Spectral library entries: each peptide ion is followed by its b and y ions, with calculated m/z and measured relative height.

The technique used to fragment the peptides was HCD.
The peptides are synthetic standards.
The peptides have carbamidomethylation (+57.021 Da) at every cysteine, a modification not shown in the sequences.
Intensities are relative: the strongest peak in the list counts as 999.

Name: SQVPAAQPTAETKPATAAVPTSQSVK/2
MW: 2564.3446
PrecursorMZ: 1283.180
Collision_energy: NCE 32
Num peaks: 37
147.1128 10 y1
216.0979 420 b2
246.1812 10 y2
315.1663 190 b3
333.2133 70 y3
412.2191 60 b4
461.2718 40 y4
548.3038 70 y5
554.2933 160 b6
649.3515 30 y6
682.3519 270 b7
746.4043 999 y7
845.4727 100 y8
880.4523 10 b9
916.5098 70 y9
942.5073 170 y19²⁺
951.4894 40 b10
987.5469 60 y10
1006.5366 30 y20²⁺
1042.0552 50 y21²⁺
1077.5737 10 y22²⁺
1080.5320 40 b11
1088.5946 50 y11
1126.1001 500 y23²⁺
1159.6317 10 y12
1175.6343 70 y24²⁺
1239.6636 10 y25²⁺
1256.6844 430 y13
1309.6747 30 b13
1384.7794 60 y14
1406.7274 20 b14
1485.8271 70 y15
1614.8698 40 y16
1685.9069 20 y17
1720.8865 20 b18
1819.9548 60 b19
1884.0073 210 y19

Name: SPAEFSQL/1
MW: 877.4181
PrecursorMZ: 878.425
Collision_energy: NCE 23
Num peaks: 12
185.0921 60 b2
256.1292 70 b3
260.1605 80 y2
347.1925 90 y3
385.1718 549 b4
494.2609 230 y4
532.2402 999 b5
619.2722 549 b6
623.3035 170 y5
694.3406 40 y6
747.3308 929 b7
791.3934 80 y7

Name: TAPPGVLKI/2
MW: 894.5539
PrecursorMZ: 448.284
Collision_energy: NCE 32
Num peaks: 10
132.1019 120 y1
173.0921 220 b2
260.1969 90 y2
313.7154 280 y6²⁺
362.2418 999 y7²⁺
373.2809 50 y3
472.3493 10 y4
529.3708 80 y5
626.4236 490 y6
723.4763 679 y7

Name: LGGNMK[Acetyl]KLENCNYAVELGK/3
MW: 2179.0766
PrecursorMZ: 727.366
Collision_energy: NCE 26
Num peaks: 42
147.1128 80 y1
171.1128 190 b2
204.1343 270 y2
228.1343 100 b3
317.2183 270 y3
342.1772 90 b4
390.2185 10 y7²⁺
442.7548 20 b8²⁺
446.2609 310 y4
473.2177 120 b5
507.2761 80 b9²⁺
527.2553 90 y9²⁺
545.3293 280 y5
564.2975 80 b10²⁺
584.2768 110 y10²⁺
616.3665 589 y6
643.3232 130 b6
644.3129 100 b11²⁺
701.3343 120 b12²⁺
705.3401 60 y12²⁺
769.3876 390 y13²⁺
771.4182 110 b7
779.4298 380 y7
782.8660 130 b13²⁺
818.3845 70 b14²⁺
854.4404 539 y14²⁺
867.9188 30 b15²⁺
884.5023 70 b8
893.4727 300 y8
919.9606 330 y15²⁺
932.4400 30 b16²⁺
976.9821 140 y16²⁺
988.9821 40 b17²⁺
1005.4928 400 y17²⁺
1013.5448 140 b9
1034.0035 999 y18²⁺
1053.5034 170 y9
1127.5878 70 b10
1167.5463 180 y10
1296.5889 120 y11
1409.6730 80 y12
1537.7679 20 y13

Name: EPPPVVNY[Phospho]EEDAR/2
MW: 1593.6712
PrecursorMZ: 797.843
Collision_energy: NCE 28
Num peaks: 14
175.1190 20 y1
227.1026 40 b2
246.1561 130 y2
361.1830 10 y3
490.2256 10 y4
636.2688 70 y10²⁺
684.7952 999 y11²⁺
733.3216 130 y12²⁺
862.2979 60 y6
976.3408 230 y7
1075.4092 290 y8
1174.4777 50 y9
1271.5304 180 y10
1368.5831 170 y11

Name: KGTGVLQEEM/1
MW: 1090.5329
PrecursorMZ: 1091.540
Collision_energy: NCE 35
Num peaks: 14
150.0583 110 y1
186.1237 120 b2
279.1009 40 y2
287.1714 500 b3
344.1928 130 b4
408.1435 50 y3
443.2613 999 b5
536.2021 100 y4
556.3453 759 b6
684.4039 410 b7
805.3760 30 y7
813.4465 350 b8
942.4891 290 b9
963.4452 60 y9

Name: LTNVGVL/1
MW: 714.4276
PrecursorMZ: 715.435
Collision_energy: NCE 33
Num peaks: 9
132.1019 13 y1
215.1390 208 b2
231.1703 65 y2
288.1918 65 y3
329.1819 999 b3
387.2602 39 y4
428.2504 324 b4
485.2718 260 b5
584.3402 117 b6

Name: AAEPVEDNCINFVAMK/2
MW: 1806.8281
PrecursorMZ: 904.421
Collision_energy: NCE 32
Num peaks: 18
143.0815 579 b2
147.1128 410 y1
272.1241 230 b3
278.1533 430 y2
349.1904 869 y3
369.1768 100 b4
448.2588 420 y4
595.3272 210 y5
597.2878 100 b6
709.3702 430 y6
768.8629 979 y13²⁺
822.4542 280 y7
982.4849 240 y8
1096.5278 320 y9
1211.5547 569 y10
1340.5973 999 y11
1439.6658 230 y12
1536.7185 330 y13